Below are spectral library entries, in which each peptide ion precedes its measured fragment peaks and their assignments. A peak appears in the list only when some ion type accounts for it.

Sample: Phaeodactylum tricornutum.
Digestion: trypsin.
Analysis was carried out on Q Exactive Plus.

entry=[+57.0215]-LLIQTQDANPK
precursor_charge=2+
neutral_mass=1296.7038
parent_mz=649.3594
101.071 ... 7 (imm(Q))
129.102 ... 14 (y1-H2O)
130.086 ... 3 (y1-NH3)
143.117 ... 87 (a1)
147.112 ... 8 (y1)
212.101 ... 3 (internal NP)
226.154 ... 5 (y2-H2O)
230.112 ... 4 (internal QT)
242.148 ... 6 (internal IQ)
244.164 ... 23 (y2)
256.200 ... 100 (a2)
284.195 ... 37 (b2)
341.181 ... 4 (y3-NH3)
345.137 ... 2 (internal TQD)
358.207 ... 8 (y3)
397.278 ... 3 (b3)
429.245 ... 10 (y4)
442.216 ... 3 (y8-H2O^2+)
544.273 ... 4 (y5)
655.299 ... 3 (y6-NH3)
672.327 ... 4 (y6)
756.351 ... 3 (y7-NH3)
773.373 ... 17 (y7)
883.425 ... 4 (y8-H2O)
884.407 ... 10 (y8-NH3)
901.434 ... 13 (y8)
1014.516 ... 29 (y9)
1127.601 ... 5 (y10)
$$$$
Match confidence: 85%

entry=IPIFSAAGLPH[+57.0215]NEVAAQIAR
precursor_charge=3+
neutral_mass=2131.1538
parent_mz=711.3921
157.133 ... 7 (internal IA-CO)
158.092 ... 7 (y1-NH3)
159.076 ... 7 (internal SA)
175.119 ... 39 (y1)
183.149 ... 100 (a2)
185.128 ... 6 (internal IA)
200.103 ... 22 (internal AQ)
211.144 ... 73 (b2)
214.155 ... 8 (internal QI-CO)
242.149 ... 11 (internal QI)
292.140 ... 17 (internal PH[+57.0215])
313.186 ... 14 (internal AQI)
324.227 ... 7 (b3)
358.212 ... 12 (internal PIF)
558.333 ... 7 (b5)
583.306 ... 20 (y10^2+)
623.326 ... 11 (y11-NH3^2+)
631.832 ... 75 (y11^2+)
716.891 ... 10 (y13^2+)
728.446 ... 12 (y7)
752.401 ... 20 (b14^2+)
787.917 ... 10 (b15^2+)
788.425 ... 11 (b15^2+ iso1)
831.440 ... 21 (y16^2+)
857.483 ... 16 (y8)
904.972 ... 34 (y17^2+)
961.509 ... 6 (y18^2+)
971.529 ... 34 (y9)
1165.605 ... 14 (y10)
1262.660 ... 77 (y11)
1432.762 ... 7 (y13)
$$$$
Match confidence: 90%